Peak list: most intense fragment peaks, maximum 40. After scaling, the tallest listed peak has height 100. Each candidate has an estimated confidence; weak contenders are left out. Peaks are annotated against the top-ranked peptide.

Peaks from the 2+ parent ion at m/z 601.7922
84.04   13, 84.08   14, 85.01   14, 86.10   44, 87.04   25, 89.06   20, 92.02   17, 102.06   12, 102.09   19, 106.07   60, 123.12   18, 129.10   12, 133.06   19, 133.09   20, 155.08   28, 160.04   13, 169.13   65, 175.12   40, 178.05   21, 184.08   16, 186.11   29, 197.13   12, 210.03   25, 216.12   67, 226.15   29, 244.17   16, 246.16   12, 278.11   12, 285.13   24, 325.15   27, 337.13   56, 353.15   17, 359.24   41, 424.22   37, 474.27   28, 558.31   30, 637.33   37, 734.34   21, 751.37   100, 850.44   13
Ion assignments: 175.12 y1, 246.16 y2, 359.24 y3, 474.27 y4, 637.33 y5, 751.37 y6, 850.44 y7, 353.15 b4, 734.34 y6-NH3, 84.04 a1, 325.15 a4, 86.10 Imm-L/I
Best hit: [Gln->pyro-Glu]-QSGPVNYDLAR
How sure: near certain
Modifications: cyclisation to pyroglutamate on the N-terminus | Molecular formula: C52H79N15O18 | Theoretical neutral mass: 1201.5728 Da | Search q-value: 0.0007 | Order not fixed by the main ion series: Q1-P4

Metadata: Species sampled: Mycolicibacterium smegmatis MC2 155. Anti-FLAG co-IP, SDS-PAGE, in-gel DTT/iodoacetamide and trypsin digestion, C18 desalting; Ultimate 3000 nano-LC, 150-min gradient, Q Exactive Orbitrap, data-dependent top10 HCD. The sample: strain: MC2155; treatment: anti-FLAG co-immunoprecipitation. Digestion: trypsin. Instrument used: Q Exactive.